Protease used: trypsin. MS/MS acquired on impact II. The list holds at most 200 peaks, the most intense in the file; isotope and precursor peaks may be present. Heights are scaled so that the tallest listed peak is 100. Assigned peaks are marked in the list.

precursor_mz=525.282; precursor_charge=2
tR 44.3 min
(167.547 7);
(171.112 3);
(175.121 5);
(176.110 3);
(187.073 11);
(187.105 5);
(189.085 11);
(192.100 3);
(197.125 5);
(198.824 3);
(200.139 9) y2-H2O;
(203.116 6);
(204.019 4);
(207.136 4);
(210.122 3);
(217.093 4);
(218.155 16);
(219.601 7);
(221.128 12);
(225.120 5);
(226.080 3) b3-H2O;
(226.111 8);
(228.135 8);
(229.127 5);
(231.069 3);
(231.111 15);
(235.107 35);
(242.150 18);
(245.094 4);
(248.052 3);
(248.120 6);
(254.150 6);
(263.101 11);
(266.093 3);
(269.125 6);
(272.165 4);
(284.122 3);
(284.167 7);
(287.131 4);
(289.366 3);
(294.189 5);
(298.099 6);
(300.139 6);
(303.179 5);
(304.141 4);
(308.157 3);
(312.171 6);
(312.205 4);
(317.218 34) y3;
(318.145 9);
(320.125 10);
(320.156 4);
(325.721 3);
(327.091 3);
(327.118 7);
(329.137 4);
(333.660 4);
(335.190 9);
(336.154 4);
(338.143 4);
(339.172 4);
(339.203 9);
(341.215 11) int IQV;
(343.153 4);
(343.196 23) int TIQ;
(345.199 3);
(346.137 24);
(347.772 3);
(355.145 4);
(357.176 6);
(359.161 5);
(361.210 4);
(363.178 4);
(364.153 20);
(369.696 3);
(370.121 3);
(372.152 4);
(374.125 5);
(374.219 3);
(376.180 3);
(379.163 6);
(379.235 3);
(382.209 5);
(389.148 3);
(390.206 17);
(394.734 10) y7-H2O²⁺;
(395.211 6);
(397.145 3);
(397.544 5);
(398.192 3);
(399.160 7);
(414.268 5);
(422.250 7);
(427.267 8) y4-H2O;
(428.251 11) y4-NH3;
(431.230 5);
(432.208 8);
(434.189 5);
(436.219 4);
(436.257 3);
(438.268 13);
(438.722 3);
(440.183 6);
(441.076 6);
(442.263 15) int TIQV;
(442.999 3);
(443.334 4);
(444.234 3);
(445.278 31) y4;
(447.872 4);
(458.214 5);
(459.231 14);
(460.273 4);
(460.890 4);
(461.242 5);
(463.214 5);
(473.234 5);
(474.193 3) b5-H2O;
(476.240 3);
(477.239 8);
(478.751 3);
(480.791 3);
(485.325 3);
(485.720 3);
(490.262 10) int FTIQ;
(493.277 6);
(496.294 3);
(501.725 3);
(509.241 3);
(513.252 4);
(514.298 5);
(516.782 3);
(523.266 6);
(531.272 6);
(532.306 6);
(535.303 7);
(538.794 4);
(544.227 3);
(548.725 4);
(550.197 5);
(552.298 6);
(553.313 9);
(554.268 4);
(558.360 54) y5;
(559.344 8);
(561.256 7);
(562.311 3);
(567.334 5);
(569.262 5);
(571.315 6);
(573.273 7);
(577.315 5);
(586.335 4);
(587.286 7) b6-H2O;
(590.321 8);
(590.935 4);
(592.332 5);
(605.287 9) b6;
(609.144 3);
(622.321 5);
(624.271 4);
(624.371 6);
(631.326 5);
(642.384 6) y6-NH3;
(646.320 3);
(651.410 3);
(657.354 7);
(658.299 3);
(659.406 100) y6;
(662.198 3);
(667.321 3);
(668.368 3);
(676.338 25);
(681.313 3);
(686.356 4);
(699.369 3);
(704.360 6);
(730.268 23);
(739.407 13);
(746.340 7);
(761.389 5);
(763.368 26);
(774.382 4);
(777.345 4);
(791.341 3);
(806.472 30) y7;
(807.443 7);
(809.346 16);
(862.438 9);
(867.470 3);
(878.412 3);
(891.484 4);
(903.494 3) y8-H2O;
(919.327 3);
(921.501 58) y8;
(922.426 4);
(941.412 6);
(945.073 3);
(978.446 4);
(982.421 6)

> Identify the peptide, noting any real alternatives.
#1 GADFTIQVAK: very strong

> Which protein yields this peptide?
Sorbitol dehydrogenase (Sord, P27867), residues 217 to 226; it is shared, with other genes numbering 1.

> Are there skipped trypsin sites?
None were missed.